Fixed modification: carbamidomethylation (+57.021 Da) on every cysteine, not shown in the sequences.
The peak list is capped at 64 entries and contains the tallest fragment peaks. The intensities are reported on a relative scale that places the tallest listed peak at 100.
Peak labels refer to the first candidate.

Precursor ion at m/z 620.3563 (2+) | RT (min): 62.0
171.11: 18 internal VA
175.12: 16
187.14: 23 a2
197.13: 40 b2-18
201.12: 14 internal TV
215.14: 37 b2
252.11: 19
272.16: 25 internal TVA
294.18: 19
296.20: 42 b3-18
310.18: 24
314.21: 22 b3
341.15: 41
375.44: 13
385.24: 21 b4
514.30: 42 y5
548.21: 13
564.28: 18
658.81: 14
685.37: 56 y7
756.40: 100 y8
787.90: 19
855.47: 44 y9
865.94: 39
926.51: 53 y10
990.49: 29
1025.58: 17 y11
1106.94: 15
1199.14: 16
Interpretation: ITVAVAGNPNVGK 99%
Mods: none
Formula: C54H94N16O17
Error: -0.2 ppm
Intensity explained: 65%
Bonds covered: 6 of 12
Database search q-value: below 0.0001
Species: Aquifex aeolicus
Measured neutral mass: 1238.698 Da

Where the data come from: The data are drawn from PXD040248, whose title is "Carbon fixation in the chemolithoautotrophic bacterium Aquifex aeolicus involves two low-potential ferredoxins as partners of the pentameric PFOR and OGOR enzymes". This one is from Aquifex aeolicus. enzyme=trypsin. Fragmentation by HCD; spectra measured on Q Exactive.